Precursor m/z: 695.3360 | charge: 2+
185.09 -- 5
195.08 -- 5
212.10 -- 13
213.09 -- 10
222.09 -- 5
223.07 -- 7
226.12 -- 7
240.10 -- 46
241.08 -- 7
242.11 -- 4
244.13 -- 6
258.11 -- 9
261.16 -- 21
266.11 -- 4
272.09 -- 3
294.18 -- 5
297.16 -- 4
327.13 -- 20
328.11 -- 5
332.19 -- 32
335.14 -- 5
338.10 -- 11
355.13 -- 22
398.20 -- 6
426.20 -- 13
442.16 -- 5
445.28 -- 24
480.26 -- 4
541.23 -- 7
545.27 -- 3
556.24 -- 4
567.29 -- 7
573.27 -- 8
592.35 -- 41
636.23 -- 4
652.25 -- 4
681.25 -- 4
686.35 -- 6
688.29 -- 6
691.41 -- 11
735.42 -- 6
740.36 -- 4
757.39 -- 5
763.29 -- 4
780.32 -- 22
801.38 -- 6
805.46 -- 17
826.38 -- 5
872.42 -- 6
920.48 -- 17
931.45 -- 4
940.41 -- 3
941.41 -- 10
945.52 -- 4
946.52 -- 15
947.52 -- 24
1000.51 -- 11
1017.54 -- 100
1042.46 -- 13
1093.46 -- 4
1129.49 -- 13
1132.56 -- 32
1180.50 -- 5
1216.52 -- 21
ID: EQDPDNVFLANK (prob. 99%)
PTMs: none; Elemental formula: C60H92N16O22; Calculated monoisotopic mass: 1388.6572 Da; Precursor error: +0.2 ppm; Intensity explained: 65%; Cleavages seen: 9 of 11; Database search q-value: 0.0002; From protein: D-arabinono-1,4-lactone oxidase (ALO1, P54783); Species: Saccharomyces cerevisiae; Observed mass: 1388.657 Da
Explained peaks: 261.16 (y2), 332.19 (y3), 445.28 (y4), 592.35 (y5), 691.41 (y6), 805.46 (y7), 920.48 (y8), 1017.54 (y9), 1132.56 (y10), 258.11 (b2), 244.13 (y2-NH3), 1000.51 (y9-NH3), 240.10 (b2-H2O), 241.08 (b2-NH3), 355.13 (b3-H2O), 681.25 (b6-H2O), 780.32 (b7-H2O), 185.09 (internal DP-CO), 213.09 (internal DP), 327.13 (internal PDN), 328.11 (internal DPD), 426.20 (internal PDNV), 442.16 (internal DPDN), 573.27 (internal PDNVF), 686.35 (internal PDNVFL)

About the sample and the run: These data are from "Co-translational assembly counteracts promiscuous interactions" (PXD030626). The sample is from Saccharomyces cerevisiae. Experimental condition: material: affinity pull-down eluate. Protease: trypsin. Recorded on Orbitrap Fusion Lumos. The peak lists were processed by MaxQuant, which moves fragments of known charge to their 1+ m/z.